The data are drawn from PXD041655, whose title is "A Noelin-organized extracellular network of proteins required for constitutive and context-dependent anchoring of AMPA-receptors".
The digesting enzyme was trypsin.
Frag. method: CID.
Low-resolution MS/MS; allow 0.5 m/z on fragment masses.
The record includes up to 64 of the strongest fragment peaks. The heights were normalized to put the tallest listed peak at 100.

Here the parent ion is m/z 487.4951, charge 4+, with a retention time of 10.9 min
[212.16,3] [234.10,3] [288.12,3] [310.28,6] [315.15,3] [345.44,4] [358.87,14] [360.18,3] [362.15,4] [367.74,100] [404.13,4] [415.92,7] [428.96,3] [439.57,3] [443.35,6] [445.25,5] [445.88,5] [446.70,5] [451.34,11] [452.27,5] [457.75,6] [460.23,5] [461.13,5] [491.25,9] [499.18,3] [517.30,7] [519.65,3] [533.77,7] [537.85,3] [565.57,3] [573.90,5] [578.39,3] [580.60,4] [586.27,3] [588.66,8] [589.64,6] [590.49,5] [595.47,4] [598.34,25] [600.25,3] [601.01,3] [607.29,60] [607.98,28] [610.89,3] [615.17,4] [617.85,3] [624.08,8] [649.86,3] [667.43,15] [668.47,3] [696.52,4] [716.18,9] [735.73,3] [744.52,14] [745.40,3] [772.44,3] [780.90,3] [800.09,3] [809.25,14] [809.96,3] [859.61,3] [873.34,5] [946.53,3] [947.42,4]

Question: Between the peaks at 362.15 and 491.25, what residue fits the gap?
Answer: The gap is 129.10, which matches glutamate (E), residue mass 129.04.

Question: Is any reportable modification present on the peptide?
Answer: None to report.

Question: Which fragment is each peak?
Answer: 212.16 -> b(2)-H2O, 234.10 -> y(2), 358.87 -> y(9)^3+ or y(6)-H2O^2+, 362.15 -> y(3), 367.74 -> y(6)^2+, 460.23 -> b(4), 491.25 -> y(4), 517.30 -> b(5), 537.85 -> y(9)^2+, 588.66 -> y(10)^2+, 598.34 -> b(12)-H2O^2+, 607.29 -> b(12)^2+ or y(17)^3+, 667.43 -> y(12)^2+, 716.18 -> y(13)^2+, 744.52 -> y(14)^2+, 772.44 -> b(8), 809.25 -> y(15)^2+, 859.61 -> y(16)^2+, 873.34 -> b(9), 946.53 -> y(8)

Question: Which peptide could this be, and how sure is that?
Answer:
1) KTTEGPSATKPDDKEQSK 99%

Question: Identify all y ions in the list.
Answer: y2, y3, y4, y6, y8, y9, y10, y12, y13, y14, y15 and y16.

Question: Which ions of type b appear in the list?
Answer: b4, b5, b8 and b9.

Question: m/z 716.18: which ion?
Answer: The peak at m/z 716.18 is y(13)^2+: the last 13 residues (PSATKPDDKEQSK), charge 2+.